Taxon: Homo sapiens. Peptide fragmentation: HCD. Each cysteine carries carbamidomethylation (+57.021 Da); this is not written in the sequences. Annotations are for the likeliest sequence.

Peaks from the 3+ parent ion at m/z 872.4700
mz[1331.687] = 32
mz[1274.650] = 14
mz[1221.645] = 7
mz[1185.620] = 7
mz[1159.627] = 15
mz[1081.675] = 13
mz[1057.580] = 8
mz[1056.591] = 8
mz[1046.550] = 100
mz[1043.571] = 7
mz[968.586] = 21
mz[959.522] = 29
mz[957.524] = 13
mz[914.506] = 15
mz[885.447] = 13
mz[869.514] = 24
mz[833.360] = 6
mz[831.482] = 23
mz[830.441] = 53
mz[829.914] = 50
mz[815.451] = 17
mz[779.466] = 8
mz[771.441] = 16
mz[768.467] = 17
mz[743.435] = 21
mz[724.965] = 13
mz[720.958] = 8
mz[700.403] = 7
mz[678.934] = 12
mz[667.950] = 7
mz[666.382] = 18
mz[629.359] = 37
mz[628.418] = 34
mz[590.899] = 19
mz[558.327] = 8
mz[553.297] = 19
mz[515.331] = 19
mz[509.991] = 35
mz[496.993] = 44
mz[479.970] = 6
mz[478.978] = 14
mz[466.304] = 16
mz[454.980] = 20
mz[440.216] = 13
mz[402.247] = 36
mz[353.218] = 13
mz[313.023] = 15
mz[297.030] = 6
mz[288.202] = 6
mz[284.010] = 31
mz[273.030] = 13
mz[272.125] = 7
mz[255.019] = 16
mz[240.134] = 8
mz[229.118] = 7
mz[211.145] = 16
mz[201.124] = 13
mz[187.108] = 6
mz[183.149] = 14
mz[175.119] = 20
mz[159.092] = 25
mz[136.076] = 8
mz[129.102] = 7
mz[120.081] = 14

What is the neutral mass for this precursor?
2614.388 Da, obtained as 3 × (m/z − 1.00728).

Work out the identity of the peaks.
136.076 imm(Y) | 159.092 imm(W) | 175.119 y1 | 183.149 int(PI-28) | 201.124 int(IS) | 211.145 int(PI) | 229.118 int(VE) | 240.134 b3 | 272.125 int(VGD) | 288.202 y2 | 353.218 b4 | 402.247 y3 | 466.304 b5 | 515.331 y4 | 558.327 int(PILYA) | 628.418 y5 | 629.359 b6 | 700.403 b7 | 743.435 y6 | 771.441 b8 | 957.524 b9 | 959.522 y8 | 1046.550 y9 | 1056.591 b10 | 1159.627 y10 | 1185.620 b11 | 1274.650 y11 | 1331.687 y12

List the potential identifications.
AAPILYAAWVEVGDISESDLLNLR, probability 0.90

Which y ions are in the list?
y1, y2, y3, y4, y5, y6, y8, y9, y10, y11 and y12.

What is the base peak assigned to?
Peak at m/z 1046.550, assigned y9: the last 9 residues (SESDLLNLR), charge 1+.

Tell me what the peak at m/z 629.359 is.
The ion b6 gives the peak at m/z 629.359; it corresponds to the first 6 residues (AAPILY), charge 1+.

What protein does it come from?
Transketolase-like protein 2 (TKTL2, Q9H0I9), residues 79 to 102.